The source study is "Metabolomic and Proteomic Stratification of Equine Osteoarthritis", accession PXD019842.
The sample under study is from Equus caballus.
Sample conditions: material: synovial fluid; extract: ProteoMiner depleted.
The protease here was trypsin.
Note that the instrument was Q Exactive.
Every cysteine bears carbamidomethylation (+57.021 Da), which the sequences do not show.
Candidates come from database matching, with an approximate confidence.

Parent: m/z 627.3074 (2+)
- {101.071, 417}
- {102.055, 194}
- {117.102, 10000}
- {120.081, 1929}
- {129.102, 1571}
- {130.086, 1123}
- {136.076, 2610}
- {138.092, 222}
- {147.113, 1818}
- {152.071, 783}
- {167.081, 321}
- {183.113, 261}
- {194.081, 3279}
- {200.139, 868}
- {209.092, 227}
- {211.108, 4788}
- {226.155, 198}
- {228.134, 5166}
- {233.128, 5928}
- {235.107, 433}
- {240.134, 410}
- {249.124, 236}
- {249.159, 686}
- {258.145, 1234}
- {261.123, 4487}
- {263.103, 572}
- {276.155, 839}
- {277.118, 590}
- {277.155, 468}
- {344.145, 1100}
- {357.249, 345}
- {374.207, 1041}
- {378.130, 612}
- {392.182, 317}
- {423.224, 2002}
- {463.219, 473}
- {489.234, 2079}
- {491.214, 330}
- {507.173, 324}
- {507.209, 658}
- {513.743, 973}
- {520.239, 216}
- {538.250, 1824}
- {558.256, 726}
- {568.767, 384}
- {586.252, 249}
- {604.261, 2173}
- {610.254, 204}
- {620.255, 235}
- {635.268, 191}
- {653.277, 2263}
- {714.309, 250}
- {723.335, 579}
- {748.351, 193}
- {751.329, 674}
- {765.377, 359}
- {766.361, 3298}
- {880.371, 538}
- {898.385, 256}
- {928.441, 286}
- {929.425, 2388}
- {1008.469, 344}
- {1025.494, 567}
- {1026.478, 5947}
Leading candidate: VQPYLDDFQ[+0.9840]K
Certainty: very high
Competing matches: n/a
Precursor mass error: +2.1 ppm
Matched intensity: 76%
Bonds covered: 8 of 9
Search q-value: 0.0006
Source protein: Apolipoprotein A-I (APOA1, A0A9L0RR06)
Organism: Equus caballus
Measured neutral mass: 1252.600 Da
Marked peaks:
- {101.071, 417} Imm-Q
- {102.055, 194} n/a
- {117.102, 10000} n/a
- {120.081, 1929} Imm-F
- {129.102, 1571} y1-H2O
- {130.086, 1123} y1-NH3
- {136.076, 2610} Imm-Y
- {138.092, 222} n/a
- {147.113, 1818} y1
- {152.071, 783} n/a
- {167.081, 321} n/a
- {183.113, 261} n/a
- {194.081, 3279} n/a
- {200.139, 868} a2
- {209.092, 227} n/a
- {211.108, 4788} b2-NH3
- {226.155, 198} n/a
- {228.134, 5166} b2
- {233.128, 5928} int(PY-CO)
- {235.107, 433} int(DF-CO)
- {240.134, 410} n/a
- {249.124, 236} int(FQ[+0.9840]-CO)
- {249.159, 686} int(YL-CO)
- {258.145, 1234} y2-H2O
- {261.123, 4487} int(PY)
- {263.103, 572} int(DF)
- {276.155, 839} y2
- {277.118, 590} int(FQ[+0.9840])
- {277.155, 468} int(YL)
- {344.145, 1100} int(LDD)
- {357.249, 345} n/a
- {374.207, 1041} int(PYL)
- {378.130, 612} int(DDF)
- {392.182, 317} int(YLD)
- {423.224, 2002} y3
- {463.219, 473} n/a
- {489.234, 2079} int(PYLD)
- {491.214, 330} int(LDDF)
- {507.173, 324} int(DDFQ[+0.9840])
- {507.209, 658} int(YLDD)
- {513.743, 973} y8++
- {520.239, 216} y4-H2O
- {538.250, 1824} y4
- {558.256, 726} n/a
- {568.767, 384} y9-H2O++
- {586.252, 249} n/a
- {604.261, 2173} int(PYLDD)
- {610.254, 204} n/a
- {620.255, 235} n/a
- {635.268, 191} y5-H2O
- {653.277, 2263} y5
- {714.309, 250} n/a
- {723.335, 579} n/a
- {748.351, 193} y6-H2O
- {751.329, 674} int(PYLDDF)
- {765.377, 359} n/a
- {766.361, 3298} y6
- {880.371, 538} n/a
- {898.385, 256} n/a
- {928.441, 286} n/a
- {929.425, 2388} y7
- {1008.469, 344} y8-H2O
- {1025.494, 567} n/a
- {1026.478, 5947} y8